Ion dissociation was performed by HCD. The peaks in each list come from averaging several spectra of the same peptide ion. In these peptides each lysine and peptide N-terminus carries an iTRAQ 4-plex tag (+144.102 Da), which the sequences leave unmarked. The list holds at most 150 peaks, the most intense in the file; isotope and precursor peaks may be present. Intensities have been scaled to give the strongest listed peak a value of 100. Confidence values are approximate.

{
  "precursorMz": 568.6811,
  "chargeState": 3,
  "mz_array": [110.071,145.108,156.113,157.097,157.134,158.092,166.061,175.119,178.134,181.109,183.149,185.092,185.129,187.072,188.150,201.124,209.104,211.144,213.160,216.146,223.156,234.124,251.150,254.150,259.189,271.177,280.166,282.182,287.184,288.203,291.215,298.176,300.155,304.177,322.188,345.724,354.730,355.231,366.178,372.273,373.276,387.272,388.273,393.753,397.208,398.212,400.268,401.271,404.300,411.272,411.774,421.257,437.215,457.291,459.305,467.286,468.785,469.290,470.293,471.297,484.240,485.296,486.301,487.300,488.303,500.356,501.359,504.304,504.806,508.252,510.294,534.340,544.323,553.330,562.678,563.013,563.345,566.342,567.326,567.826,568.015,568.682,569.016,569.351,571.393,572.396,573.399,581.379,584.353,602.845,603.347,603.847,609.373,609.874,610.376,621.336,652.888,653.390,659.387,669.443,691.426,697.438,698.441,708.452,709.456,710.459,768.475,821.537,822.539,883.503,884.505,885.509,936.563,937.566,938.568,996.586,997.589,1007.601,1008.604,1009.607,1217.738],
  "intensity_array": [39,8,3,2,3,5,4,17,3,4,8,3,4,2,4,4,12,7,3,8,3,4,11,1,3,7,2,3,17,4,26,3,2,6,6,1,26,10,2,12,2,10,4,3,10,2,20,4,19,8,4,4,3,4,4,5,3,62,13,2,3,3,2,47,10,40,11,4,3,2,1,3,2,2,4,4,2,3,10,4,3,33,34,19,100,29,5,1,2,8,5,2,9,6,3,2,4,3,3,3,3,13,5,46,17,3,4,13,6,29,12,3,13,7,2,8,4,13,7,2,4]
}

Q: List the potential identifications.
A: AALSPLADLHALVLR - 99%

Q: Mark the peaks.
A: 110.071 immonium H; 145.108 cleaved tag; 157.097 int. SP-CO; 157.134 int. AL-CO; 158.092 y1-NH3; 175.119 y1; 181.109 int. HA-CO; 183.149 int. PL-CO; 185.092 int. SP; 185.129 int. AL; 187.072 int. AD; 188.150 a1; 201.124 int. LS; 209.104 int. HA; 211.144 int. PL; 213.160 int. LV; 216.146 b1; 223.156 int. LH-CO; 251.150 int. LH; 259.189 a2; 271.177 y2-NH3; 280.166 int. LSP-H2O; 282.182 int. PLA; 287.184 b2; 288.203 y2; 298.176 int. LSP; 300.155 int. LAD; 322.188 int. LHA; 354.730 y6++; 355.231 y6++ isotope; 366.178 int. DLH; 372.273 a3; 373.276 a3 isotope; 387.272 y3; 388.273 y3 isotope; 397.208 int. PLAD; 398.212 int. PLAD isotope; 400.268 b3; 401.271 b3 isotope; 411.272 y7++; 411.774 y7++ isotope; 421.257 int. HALV; 437.215 int. ADLH; 459.305 a4; 468.785 y8++; 469.290 b4-H2O; 470.293 b4-H2O isotope; 471.297 b4-H2O 2nd isotope; 487.300 b4; 488.303 b4 isotope; 500.356 y4; 501.359 y4 isotope; 504.304 y9++; 504.806 y9++ isotope; 510.294 int. PLADL; 562.678 prec-H2O+++; 563.013 prec-H2O+++ isotope; 563.345 prec-H2O+++ 2nd isotope; 566.342 b5-H2O; 568.682 prec+++; 569.016 prec+++ isotope; 569.351 prec+++ 2nd isotope; 571.393 y5; 572.396 y5 isotope; 573.399 y5 2nd isotope; 584.353 b5; 602.845 b11++; 603.347 b11++ isotope; 603.847 b11++ 2nd isotope; 609.373 y11++; 609.874 y11++ isotope; 610.376 y11++ 2nd isotope; 652.888 y12++; 653.390 y12++ isotope; 659.387 b12++; 669.443 a6; 691.426 y6-NH3; 697.438 b6; 698.441 b6 isotope; 708.452 y6; 709.456 y6 isotope; 710.459 y6 2nd isotope; 768.475 b7; 821.537 y7; 822.539 y7 isotope; 883.503 b8; 884.505 b8 isotope; 885.509 b8 2nd isotope; 936.563 y8; 937.566 y8 isotope; 938.568 y8 2nd isotope; 996.586 b9; 997.589 b9 isotope; 1007.601 y9; 1008.604 y9 isotope; 1009.607 y9 2nd isotope; 1217.738 y11

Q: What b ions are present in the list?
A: b1, b2, b3, b4, b5, b6, b7, b8, b9, b11 and b12.